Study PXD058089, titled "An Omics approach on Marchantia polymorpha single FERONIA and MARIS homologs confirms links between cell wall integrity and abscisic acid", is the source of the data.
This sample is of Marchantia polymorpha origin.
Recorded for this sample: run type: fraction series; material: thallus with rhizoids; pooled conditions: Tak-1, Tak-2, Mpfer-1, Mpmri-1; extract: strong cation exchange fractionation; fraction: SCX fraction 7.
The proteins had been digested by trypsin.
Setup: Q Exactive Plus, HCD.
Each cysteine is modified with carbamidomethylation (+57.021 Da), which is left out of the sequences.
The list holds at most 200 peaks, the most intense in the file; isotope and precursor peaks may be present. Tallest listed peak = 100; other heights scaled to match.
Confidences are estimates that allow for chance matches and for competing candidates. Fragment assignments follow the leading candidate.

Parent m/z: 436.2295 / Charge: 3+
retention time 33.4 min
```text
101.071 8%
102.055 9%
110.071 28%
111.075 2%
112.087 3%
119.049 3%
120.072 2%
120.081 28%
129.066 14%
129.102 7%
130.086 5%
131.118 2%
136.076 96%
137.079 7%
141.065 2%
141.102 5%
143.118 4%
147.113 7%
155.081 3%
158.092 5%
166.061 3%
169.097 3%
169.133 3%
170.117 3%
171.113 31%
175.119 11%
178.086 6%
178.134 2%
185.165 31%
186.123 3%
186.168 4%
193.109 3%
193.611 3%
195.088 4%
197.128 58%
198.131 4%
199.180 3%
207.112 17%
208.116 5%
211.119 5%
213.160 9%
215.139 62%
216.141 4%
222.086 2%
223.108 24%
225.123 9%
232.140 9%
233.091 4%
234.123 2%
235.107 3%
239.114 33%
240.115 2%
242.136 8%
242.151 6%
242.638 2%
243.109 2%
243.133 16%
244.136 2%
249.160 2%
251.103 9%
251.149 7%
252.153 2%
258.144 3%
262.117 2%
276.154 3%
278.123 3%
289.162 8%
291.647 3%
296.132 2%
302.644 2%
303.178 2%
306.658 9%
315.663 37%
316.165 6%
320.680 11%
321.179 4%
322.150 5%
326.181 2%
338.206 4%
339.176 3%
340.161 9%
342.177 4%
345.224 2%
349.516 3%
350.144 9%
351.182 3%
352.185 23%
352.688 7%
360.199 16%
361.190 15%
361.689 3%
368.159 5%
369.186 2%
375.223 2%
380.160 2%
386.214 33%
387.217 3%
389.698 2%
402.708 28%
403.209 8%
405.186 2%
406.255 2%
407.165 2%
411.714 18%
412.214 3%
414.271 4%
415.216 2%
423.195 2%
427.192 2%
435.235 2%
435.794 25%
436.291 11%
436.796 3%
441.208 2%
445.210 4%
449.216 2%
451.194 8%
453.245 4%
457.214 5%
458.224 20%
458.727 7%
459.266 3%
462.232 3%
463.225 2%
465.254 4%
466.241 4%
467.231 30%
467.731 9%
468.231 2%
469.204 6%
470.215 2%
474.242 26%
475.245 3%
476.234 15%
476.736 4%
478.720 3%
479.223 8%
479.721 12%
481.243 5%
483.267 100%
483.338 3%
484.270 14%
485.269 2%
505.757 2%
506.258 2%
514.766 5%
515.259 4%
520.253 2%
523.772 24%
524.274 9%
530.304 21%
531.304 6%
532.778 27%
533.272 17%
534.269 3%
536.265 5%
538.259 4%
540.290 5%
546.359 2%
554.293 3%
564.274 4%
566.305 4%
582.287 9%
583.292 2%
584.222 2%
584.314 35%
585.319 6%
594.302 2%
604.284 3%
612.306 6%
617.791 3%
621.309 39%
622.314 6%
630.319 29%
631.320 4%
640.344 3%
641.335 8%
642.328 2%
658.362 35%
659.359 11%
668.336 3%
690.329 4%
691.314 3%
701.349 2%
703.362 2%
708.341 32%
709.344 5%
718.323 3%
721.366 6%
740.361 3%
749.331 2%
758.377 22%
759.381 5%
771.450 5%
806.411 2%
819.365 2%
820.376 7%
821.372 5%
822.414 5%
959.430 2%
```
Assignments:
y1 +R 175.119
y2 +G 232.140
y3 +G 289.162
y4 +P 386.214
y4 2+ 193.611
y5 +P 483.267
y5 2+ 242.136
y6 +T 584.314
y7 +H 721.366
y7 2+ 361.190
y8 +T 822.414
y8 2+ 411.714
y9 2+ +E 476.234
y10 2+ +L 532.778
b2 +EI 243.133
y1-NH3 158.092
y4-NH3 369.186
y5-NH3 466.241
y6-H2O 566.305
y7-H2O 703.362
y7-H2O 2+ 352.185
y8-H2O 2+ 402.708
y9-H2O 2+ 467.231
y10-H2O 2+ 523.772
b2-H2O 225.123
b3-H2O 338.206
b7-H2O 806.411
a1 102.055
a2 215.139
int. THT-H2O 322.150
int. THT 340.161
int. ETH-H2O 350.144
int. ETH 368.159
int. ETHT 469.204
int. LETH 481.243
H immonium 110.071
R-NH3 immonium 112.087
H immonium isotope 111.075
a2 isotope 216.141
y5 2+ isotope 242.638
b2 isotope 244.136
y7-H2O 2+ isotope 352.688
y7 2+ isotope 361.689
y4 isotope 387.217
y8-H2O 2+ isotope 403.209
y8 2+ isotope 412.214
y9-H2O 2+ isotope 467.731
y9-H2O 2+ 2nd isotope 468.231
y9 2+ isotope 476.736
y5 isotope 484.270
y5 2nd isotope 485.269
y10-H2O 2+ isotope 524.274
y6 isotope 585.319
Proposed peptide: EILETHTPPGGR
P(correct): 0.99
PTMs: none
Elemental formula: C56H91N17O19
Error: -0.8 ppm
Explained intensity: 37%
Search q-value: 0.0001
From protein: Photosystem I P700 chlorophyll a apoprotein A2 (psaB, P06408)
Position in protein: 303-314
Taxon: Marchantia polymorpha